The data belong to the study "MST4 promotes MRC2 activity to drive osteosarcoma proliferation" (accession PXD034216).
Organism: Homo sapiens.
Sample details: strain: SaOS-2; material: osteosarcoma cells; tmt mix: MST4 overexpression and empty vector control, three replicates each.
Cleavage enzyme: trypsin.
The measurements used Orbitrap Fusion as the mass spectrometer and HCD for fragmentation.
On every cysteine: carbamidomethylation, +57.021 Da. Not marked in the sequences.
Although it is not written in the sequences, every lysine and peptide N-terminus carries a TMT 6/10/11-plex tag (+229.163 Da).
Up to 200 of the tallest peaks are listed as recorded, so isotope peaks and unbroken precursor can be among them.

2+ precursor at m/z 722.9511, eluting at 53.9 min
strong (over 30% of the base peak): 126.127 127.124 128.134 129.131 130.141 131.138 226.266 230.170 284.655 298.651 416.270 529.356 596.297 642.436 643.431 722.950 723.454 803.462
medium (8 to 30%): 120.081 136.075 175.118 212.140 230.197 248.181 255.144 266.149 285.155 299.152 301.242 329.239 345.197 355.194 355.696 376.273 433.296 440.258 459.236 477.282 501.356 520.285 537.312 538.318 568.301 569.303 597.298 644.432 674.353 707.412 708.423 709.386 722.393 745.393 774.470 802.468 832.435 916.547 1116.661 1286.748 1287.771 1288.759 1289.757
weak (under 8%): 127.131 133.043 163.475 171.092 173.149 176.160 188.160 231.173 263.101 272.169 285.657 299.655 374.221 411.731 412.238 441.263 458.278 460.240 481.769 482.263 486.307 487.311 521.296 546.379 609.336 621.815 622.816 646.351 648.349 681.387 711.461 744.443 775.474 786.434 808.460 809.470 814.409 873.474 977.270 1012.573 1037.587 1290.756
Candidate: VSLLCPLGK
Conf.: high, 99%
Elemental formula: C60[13C]8H119N13[15N]2O16S
Precursor error: -0.9 ppm
Explained intensity: 58%
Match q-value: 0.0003
Protein: E3 SUMO-protein ligase PIAS1 (PIAS1, O75925)
Protein positions: 331-339
Peak labels: 230.170 [whole tag] | 128.134 [tag reporter] | 129.131 [tag reporter] | 126.127 [tag reporter] | 127.124 [tag reporter] | 130.141 [tag reporter] | 131.138 [tag reporter] | 643.431 [y4] | 722.950 [precursor(2+)] | 529.356 [b3] | 803.462 [y5] | 642.436 [b4] | 416.270 [b2] | 723.454 [precursor(2+) 13C] | 433.296 [y2] | 802.468 [b5] | 376.273 [y1] | 329.239 [b1] | 301.242 [a1] | 1116.661 [y8] | 774.470 [a5] | 916.547 [y6] | 501.356 [a3] | 644.432 [y4 13C] | 133.043 [C(cam) immonium] | 786.434 [y5-NH3] | 546.379 [y3] | 231.173 [whole tag 13C] | 775.474 [a5 13C] | 127.131 [tag reporter]